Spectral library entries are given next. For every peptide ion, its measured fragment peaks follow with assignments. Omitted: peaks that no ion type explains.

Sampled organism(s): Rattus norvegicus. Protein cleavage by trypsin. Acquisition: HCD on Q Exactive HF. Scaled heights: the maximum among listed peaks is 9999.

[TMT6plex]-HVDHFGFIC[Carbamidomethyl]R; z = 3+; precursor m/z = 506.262
> 110.072   9999 = immonium H
> 652.325   7385 = y(5)
> 581.327   6057 = b(3)
> 175.119   5707 = y(1)
> 120.081   5578 = immonium F
> 230.171   4716 = whole tag
> 799.394   3867 = y(6)
> 359.697   3203 = b(4)^2
> 718.389   1819 = b(4)
> 367.228   1751 = b(1)
> 466.300   1369 = b(2)
> 112.088   1242 = immonium R-17
> 318.124   1241 = y(2)-17
> 595.305   1186 = y(4)
> 158.093   1074 = y(1)-17
> 461.741   945 = b(6)^2
> 448.236   871 = y(3)
> 291.168   724 = b(3)^2
> 350.694   637 = b(4)-18^2
> 700.375   586 = b(4)-18
> 690.389   551 = a(4)
Conf.: almost certain

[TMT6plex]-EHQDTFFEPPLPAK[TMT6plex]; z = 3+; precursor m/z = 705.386
> 544.367   9999 = y(3)
> 426.283   7562 = y(6)^2
> 851.558   3485 = y(6)
> 754.503   2700 = y(5)
> 411.701   2590 = b(5)-18^2
> 1263.584   2504 = b(8)
> 376.276   2430 = y(1)
> 120.081   2211 = immonium F
> 230.171   2149 = whole tag
> 420.707   2040 = b(5)^2
> 987.477   1679 = b(6)
> 308.197   1561 = internal PPL
> 272.687   1496 = y(3)^2
> 494.239   1243 = b(6)^2
> 183.149   1203 = internal PL-28
> 485.236   1175 = b(6)-18^2
> 496.271   1111 = b(2)
> 1134.539   1024 = b(7)
> 102.056   957 = immonium E
> 840.408   941 = b(5)
> 657.454   934 = y(4)
> 370.183   932 = b(4)^2
> 211.145   815 = internal PL
> 447.314   810 = y(2)
> 1235.595   775 = a(8)
> 110.072   745 = immonium H
> 374.171   726 = internal FEP
> 195.114   623 = internal PP
Conf.: almost certain

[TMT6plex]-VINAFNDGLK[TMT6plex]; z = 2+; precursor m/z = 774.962
> 546.382   9999 = y(3)
> 329.239   6841 = b(1)
> 230.170   6109 = whole tag
> 1003.546   5474 = b(7)
> 376.275   4623 = y(1)
> 442.323   3926 = b(2)
> 1220.688   3591 = y(9)
> 301.245   3212 = a(1)
> 1107.599   3101 = y(8)
> 627.406   2954 = b(4)
> 556.367   2627 = b(3)
> 766.451   2426 = precursor-17^2
> 922.515   2039 = y(6)
> 993.563   1152 = y(7)
> 489.362   952 = y(2)
> 661.413   922 = y(4)
Conf.: almost certain

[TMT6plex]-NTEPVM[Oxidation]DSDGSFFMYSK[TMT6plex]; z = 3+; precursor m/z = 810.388
> 574.304   9999 = b(3)
> 626.373   8651 = y(3)
> 463.309   7074 = y(2)
> 757.414   5712 = y(4)
> 770.426   5361 = b(5)
> 120.081   5141 = immonium F
> 904.482   4382 = y(5)
> 376.276   3784 = y(1)
> 917.464   2171 = b(6)
> 230.171   1526 = whole tag
> 1051.549   1252 = y(6)
> 1360.589   1157 = b(11)-18
> 1032.489   995 = b(7)
> 263.070   944 = internal M[Oxidation]D
> 661.251   825 = internal PVM[Oxidation]DSD
> 251.123   763 = internal FM-28
> 742.433   759 = a(5)
> 267.150   665 = internal FF-28
> 459.190   619 = internal PVM[Oxidation]D
> 344.165   596 = internal PVM[Oxidation]
> 295.145   583 = internal FF
> 1378.608   559 = b(11)
> 465.128   547 = internal M[Oxidation]DSD
> 445.257   544 = b(2)
> 136.076   478 = immonium Y
> 1234.547   470 = b(9)
> 1195.604   448 = y(8)
> 1119.521   444 = b(8)
> 546.312   442 = a(3)
> 853.461   392 = b(6)-64
> 279.116   380 = internal FM
> 344.214   378 = b(1)
> 203.067   360 = internal DS
> 608.367   359 = y(3)-18
> 752.420   354 = b(5)-18
> 1291.565   323 = b(10)
> 1525.684   323 = b(12)
> 968.490   323 = b(7)-64
> 1138.592   316 = y(7)
Conf.: almost certain

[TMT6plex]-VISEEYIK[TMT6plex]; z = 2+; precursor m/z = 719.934
> 230.171   9999 = whole tag
> 376.276   7327 = y(1)
> 329.239   5042 = b(1)
> 442.323   2526 = b(2)
> 301.244   2416 = a(1)
> 997.544   2323 = y(6)
> 1110.631   2267 = y(7)
> 787.444   1804 = b(5)
> 489.362   1774 = y(2)
> 950.503   1460 = b(6)
> 652.429   1175 = y(3)
> 1063.588   1156 = b(7)
> 781.460   1146 = y(4)
> 658.400   1078 = b(4)
> 710.921   954 = precursor-18^2
> 529.355   811 = b(3)
> 136.076   773 = immonium Y
> 910.512   651 = y(5)
Conf.: almost certain

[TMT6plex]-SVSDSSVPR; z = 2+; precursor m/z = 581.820
> 545.305   9999 = y(5)
> 255.145   7704 = y(2)-17
> 618.331   7516 = b(4)
> 175.119   6221 = y(1)
> 230.171   5738 = whole tag
> 792.392   4431 = b(6)
> 891.464   3362 = b(7)
> 272.171   2912 = y(2)
> 572.813   1821 = precursor-18^2
> 774.391   1780 = b(6)-18
> 317.202   1767 = b(1)
> 112.087   1733 = immonium R-17
> 158.093   1309 = y(1)-17
> 873.455   1239 = b(7)-18
> 747.369   1004 = y(7)
> 846.431   991 = y(8)
> 289.208   964 = a(1)
> 416.268   961 = b(2)
> 863.472   929 = a(7)
> 157.109   719 = y(1)-18
Conf.: almost certain